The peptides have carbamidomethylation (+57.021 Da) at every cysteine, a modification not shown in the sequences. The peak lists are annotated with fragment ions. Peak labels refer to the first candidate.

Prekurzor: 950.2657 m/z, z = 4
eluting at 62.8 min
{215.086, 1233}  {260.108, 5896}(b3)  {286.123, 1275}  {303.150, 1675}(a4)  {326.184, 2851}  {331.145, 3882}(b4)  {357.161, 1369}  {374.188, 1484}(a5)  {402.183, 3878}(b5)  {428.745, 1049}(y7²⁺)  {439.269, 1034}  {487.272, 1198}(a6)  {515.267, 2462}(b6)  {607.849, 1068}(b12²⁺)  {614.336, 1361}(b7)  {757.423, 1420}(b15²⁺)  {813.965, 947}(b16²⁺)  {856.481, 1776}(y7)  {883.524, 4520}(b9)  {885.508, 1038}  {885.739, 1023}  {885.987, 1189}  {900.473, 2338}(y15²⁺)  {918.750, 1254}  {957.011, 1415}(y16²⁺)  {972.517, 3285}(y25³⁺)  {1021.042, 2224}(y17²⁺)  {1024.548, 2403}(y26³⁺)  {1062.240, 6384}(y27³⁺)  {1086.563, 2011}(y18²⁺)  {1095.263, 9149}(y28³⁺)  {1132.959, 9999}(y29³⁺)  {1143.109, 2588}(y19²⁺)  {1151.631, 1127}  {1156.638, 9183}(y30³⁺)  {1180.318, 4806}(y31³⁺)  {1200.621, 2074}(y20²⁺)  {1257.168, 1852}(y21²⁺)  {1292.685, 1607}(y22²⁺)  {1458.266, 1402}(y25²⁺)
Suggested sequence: AGMAALVLRPPHALDLMQLYTHVSENLPPYARPR - 90%
Calculated mass: 3797.0022 Da | Precursor error: +8.3 ppm | Intensity explained: 88% | Cleavages seen: 16 of 33 | From protein: Long-chain fatty acid transport protein 3 (SLC27A3, Q5K4L6) | Precursor neutral mass: 3797.034 Da | Stretches of unproven order: A1-M3, P10-H12, Y20-L27, P28-R34

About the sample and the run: Sample: Homo sapiens. For digestion, trypsin was used. Frag. method: HCD.